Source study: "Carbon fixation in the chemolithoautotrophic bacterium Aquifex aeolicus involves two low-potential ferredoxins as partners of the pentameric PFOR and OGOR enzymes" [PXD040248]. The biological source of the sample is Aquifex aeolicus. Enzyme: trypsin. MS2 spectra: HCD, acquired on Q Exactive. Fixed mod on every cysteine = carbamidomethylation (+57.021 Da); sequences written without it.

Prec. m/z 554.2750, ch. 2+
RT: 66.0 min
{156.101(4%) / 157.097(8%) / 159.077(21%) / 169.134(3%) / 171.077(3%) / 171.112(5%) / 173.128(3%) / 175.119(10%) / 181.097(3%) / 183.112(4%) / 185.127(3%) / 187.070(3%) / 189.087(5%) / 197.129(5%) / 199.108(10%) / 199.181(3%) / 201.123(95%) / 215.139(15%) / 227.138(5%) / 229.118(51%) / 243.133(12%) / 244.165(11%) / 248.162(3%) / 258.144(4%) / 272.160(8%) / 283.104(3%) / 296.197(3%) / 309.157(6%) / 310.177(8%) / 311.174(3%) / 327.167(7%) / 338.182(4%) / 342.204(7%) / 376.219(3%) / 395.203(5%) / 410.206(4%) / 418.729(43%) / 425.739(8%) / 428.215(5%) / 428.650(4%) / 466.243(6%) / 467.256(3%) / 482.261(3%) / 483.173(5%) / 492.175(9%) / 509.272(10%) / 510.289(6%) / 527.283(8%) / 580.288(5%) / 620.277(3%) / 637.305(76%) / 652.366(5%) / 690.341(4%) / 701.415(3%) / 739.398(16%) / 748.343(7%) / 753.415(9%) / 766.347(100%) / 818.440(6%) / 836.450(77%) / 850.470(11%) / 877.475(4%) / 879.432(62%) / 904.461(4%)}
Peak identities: 175.119 = y1 | 338.182 = y2 | 395.203 = y3 | 466.243 = y4 | 580.288 = y5 | 637.305 = y6 | 766.347 = y7 | 879.432 = y8 | 229.118 = b2 | 342.204 = b3 | 620.277 = y6-NH3 | 748.343 = y7-H2O | 201.123 = a2 | 159.077 = int. EG-CO | 187.070 = int. EG | 215.139 = int. IE-CO | 243.133 = int. IE
Suggested sequence: DIIEGNAGYR - confident
Modified residues: none | Monoisotopic mass: 1106.5356 Da | Mass error: -0.2 ppm | Cleavages seen: 8 of 9 | From protein: NADH-quinone oxidoreductase subunit C/D 2 (nuoC2, O67335) | Location: 331-340 | Species: Aquifex aeolicus | Order not shown by the fragments: D1-I2